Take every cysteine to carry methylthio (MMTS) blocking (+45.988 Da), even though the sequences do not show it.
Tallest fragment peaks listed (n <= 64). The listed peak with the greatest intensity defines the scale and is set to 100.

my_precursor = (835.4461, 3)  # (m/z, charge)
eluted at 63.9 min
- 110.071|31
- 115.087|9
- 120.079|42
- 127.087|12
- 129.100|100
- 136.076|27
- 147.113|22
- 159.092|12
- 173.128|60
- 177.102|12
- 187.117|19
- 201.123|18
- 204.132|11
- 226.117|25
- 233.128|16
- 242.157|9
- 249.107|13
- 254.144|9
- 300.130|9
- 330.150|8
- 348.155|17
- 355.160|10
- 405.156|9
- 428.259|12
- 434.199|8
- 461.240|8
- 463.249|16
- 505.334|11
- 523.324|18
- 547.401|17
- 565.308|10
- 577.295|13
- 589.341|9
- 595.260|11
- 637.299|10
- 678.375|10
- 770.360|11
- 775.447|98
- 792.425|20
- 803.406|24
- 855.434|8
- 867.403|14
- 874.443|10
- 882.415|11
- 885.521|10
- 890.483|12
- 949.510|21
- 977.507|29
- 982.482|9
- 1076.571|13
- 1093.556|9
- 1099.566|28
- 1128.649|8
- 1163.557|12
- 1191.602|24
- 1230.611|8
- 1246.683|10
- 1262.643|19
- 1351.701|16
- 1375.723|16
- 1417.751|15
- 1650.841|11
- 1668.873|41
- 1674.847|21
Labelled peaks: y5 565.31, y7 775.45, y8 890.48, y9 977.51, y10 1076.57, y11 1191.60, y12 1262.64, y13 1375.72, y15 1674.85, b2 201.12, b3 348.16, b4 461.24, b3-H2O 330.15, a2 173.13, imm. Y 136.08, imm. W 159.09
Putative peptide: VTM(ox)IIGAKPW(ox)LADVSDPLYVAGR (confidence 60%) / VTM(ox)IIGAKP(ox)WLADVSDPLYVAGR (confidence 15%) / anything else (confidence 25%)

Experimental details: Sample origin: Acipenser baerii. Sample details: material: seminal plasma; treatment: LH-RH injection. The digest was prepared with trypsin. Instrument of acquisition: Orbitrap Exploris 480.